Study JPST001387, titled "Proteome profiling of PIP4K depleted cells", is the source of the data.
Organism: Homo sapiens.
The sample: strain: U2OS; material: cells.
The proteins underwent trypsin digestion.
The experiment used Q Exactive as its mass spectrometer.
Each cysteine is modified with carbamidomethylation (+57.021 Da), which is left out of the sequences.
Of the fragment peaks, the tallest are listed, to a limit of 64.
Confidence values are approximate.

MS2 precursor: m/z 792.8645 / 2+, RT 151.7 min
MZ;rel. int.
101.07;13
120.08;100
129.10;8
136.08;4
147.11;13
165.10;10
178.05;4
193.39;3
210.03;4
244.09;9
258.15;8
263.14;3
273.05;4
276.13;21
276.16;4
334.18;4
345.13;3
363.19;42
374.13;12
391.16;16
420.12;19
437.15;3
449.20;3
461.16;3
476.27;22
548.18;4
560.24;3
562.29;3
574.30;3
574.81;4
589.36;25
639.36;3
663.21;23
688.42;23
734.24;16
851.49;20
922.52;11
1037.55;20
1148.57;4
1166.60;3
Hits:
1. CEFQ[Ammonia-loss]DAYVLLSEK (70%)
Annotated peaks:
ion	m/z
immonium F	120.08
y1-H2O	129.10
immonium Y	136.08
y1	147.11
y2-H2O	258.15
internal YV	263.14
y2	276.16
internal AYV	334.18
y3	363.19
internal FQ[Ammonia-loss]D	374.13
b3	437.15
internal DAYV	449.20
internal Q[Ammonia-loss]DAY	461.16
y4	476.27
b4	548.18
y5	589.36
b5	663.21
y6	688.42
b6	734.24
y7	851.49
y8	922.52
y9	1037.55
y10	1148.57